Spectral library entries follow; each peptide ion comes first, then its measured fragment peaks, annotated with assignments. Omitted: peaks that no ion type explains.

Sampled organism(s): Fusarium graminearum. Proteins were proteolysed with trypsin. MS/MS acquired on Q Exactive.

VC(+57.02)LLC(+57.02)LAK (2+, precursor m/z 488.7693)
72.082 [100%] = immonium V
84.082 [21%] = immonium K-NH3
86.097 [70%] = immonium L/I
129.103 [20%] = y1-H2O
130.087 [7%] = y1-NH3
133.043 [18%] = immonium C(cam)
147.113 [10%] = y1
218.151 [12%] = y2
227.176 [3%] = LL internal
232.113 [11%] = a2
246.128 [20%] = C(+57.02)L-CO internal
260.107 [23%] = b2
274.122 [21%] = C(+57.02)L internal
331.234 [9%] = y3
345.160 [8%] = C(+57.02)LA internal
373.191 [3%] = b3
387.207 [25%] = C(+57.02)LL internal
458.243 [5%] = LC(+57.02)LA internal
491.266 [20%] = y4
500.293 [3%] = LLC(+57.02)L internal
547.236 [3%] = C(+57.02)LLC(+57.02) internal
604.353 [21%] = y5
717.434 [29%] = y6
877.466 [17%] = y7
Chance of being right: 99%

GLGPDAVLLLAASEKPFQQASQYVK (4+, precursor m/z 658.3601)
185.092 [7%] = PD-CO internal
185.129 [9%] = LA internal
199.181 [12%] = LL-CO internal
213.087 [9%] = PD internal
227.176 [9%] = LL internal
228.135 [7%] = b3
240.136 [20%] = EK-H2O internal
246.181 [9%] = y2
258.145 [8%] = EK internal
270.109 [23%] = GPD internal
284.124 [8%] = PDA internal
341.147 [22%] = GPDA internal
355.197 [8%] = EKP internal
359.155 [7%] = AASE internal
383.192 [15%] = LGPD internal
409.247 [9%] = y3
412.218 [10%] = y7++
422.203 [9%] = b5-H2O
440.215 [10%] = b5
537.307 [7%] = y4
572.288 [7%] = PFQQA internal
582.326 [7%] = a7
592.310 [13%] = b7-H2O
598.311 [13%] = y10++
610.317 [21%] = b7
624.338 [27%] = y5
662.357 [13%] = y11++
695.373 [25%] = y6
705.391 [20%] = b8-H2O
723.406 [40%] = b8
770.395 [23%] = y13++
770.899 [29%] = y13++ iso1
797.408 [9%] = y14-NH3++
805.915 [36%] = y14++
806.415 [49%] = y7-NH3
818.477 [17%] = b9-H2O
823.431 [19%] = y7
832.924 [8%] = y15-NH3++
836.493 [33%] = b9
841.428 [38%] = y15++
841.936 [47%] = y15++ iso1
897.978 [14%] = y16++
951.475 [10%] = y8
954.504 [10%] = y17++
1011.062 [7%] = y18++
1011.556 [10%] = y18++ iso1
1098.562 [10%] = y9
1178.598 [11%] = y10-NH3
1195.615 [100%] = y10
1323.721 [11%] = y11
Chance of being right: 99%

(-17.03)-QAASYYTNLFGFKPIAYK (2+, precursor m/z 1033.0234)
147.113 [19%] = y1
177.102 [10%] = FG-CO internal
205.098 [12%] = FG internal
211.144 [12%] = PI internal
216.098 [6%] = TN internal
226.119 [6%] = a3
254.113 [10%] = b3
265.119 [11%] = YT internal
282.181 [18%] = PIA internal
299.140 [10%] = YY-CO internal
310.175 [31%] = y2
313.151 [17%] = a4
323.135 [53%] = b4-H2O
327.133 [7%] = YY internal
329.183 [9%] = TNL internal
341.146 [53%] = b4
352.164 [5%] = FGF internal
379.163 [8%] = YTN internal
381.214 [45%] = y3
410.276 [7%] = KPIA internal
432.222 [6%] = NLFG internal
445.246 [11%] = PIAY internal
476.213 [11%] = a5
486.199 [84%] = b5-H2O
504.211 [33%] = b5
591.353 [100%] = y5
667.272 [22%] = b6
699.893 [12%] = y12++
719.449 [25%] = y6
750.306 [14%] = b7-H2O
768.314 [14%] = b7
864.357 [9%] = b8-H2O
866.515 [10%] = y7
923.536 [52%] = y8
995.446 [35%] = b9
1070.608 [62%] = y9
1183.690 [9%] = y10
1297.735 [21%] = y11
1398.787 [38%] = y12
1561.846 [16%] = y13
1562.843 [19%] = y13 iso1
Chance of being right: 99%